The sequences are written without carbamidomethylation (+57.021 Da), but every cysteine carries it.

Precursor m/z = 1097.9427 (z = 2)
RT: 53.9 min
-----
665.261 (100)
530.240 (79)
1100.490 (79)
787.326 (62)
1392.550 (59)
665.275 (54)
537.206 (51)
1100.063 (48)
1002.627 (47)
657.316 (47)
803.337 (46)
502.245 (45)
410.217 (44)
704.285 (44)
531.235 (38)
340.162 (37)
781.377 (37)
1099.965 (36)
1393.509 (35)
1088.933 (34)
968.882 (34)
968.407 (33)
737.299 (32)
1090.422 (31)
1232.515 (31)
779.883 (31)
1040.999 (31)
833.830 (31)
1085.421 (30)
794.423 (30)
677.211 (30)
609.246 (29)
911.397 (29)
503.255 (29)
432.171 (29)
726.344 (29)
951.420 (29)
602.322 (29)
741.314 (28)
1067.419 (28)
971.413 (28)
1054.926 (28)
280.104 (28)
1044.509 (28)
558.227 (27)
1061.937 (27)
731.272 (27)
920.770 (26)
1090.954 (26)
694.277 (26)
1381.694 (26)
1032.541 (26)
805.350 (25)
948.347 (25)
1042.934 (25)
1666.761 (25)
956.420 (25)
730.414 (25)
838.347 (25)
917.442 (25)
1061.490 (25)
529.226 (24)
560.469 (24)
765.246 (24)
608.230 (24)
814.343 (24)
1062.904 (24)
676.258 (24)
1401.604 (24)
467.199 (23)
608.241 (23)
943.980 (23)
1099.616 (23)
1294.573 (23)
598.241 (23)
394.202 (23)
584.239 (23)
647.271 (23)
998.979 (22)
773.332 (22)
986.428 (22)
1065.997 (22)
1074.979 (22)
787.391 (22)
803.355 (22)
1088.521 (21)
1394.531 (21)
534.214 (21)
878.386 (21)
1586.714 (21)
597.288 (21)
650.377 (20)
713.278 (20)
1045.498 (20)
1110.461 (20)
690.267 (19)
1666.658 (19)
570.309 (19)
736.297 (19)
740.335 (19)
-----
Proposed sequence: CVNGVCICFEGYAGADCSR
ID confidence: high
PTMs: only the fixed ones
Molecular formula: C88H135N27O31S4
Calculated mass: 2193.8700 Da
Mass error: +0.4 ppm
Explained intensity: 20%
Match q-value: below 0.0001
Source protein: Tenascin (TNC, P24821)
Stretches of unproven order: C1-V2, N3-V5, E10-Y12, D16-R19
Peak labels: y4 537.206; y5 608.241; y6 665.261; y7 736.297; y10 1085.421; y11 1232.515; y12 1392.550; y17++ 968.407; b5 530.240; b6 690.267; b7 803.355; b9 1110.461; y10-H2O 1067.419; y10-H2O++ 534.214; a5 502.245; parent-H2O++ 1088.933

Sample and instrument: In terms of species, the sample is from Homo sapiens. Recorded for this sample: material: esophagogastric junction tissue. The proteins were cleaved with trypsin. These spectra were measured on autoflex.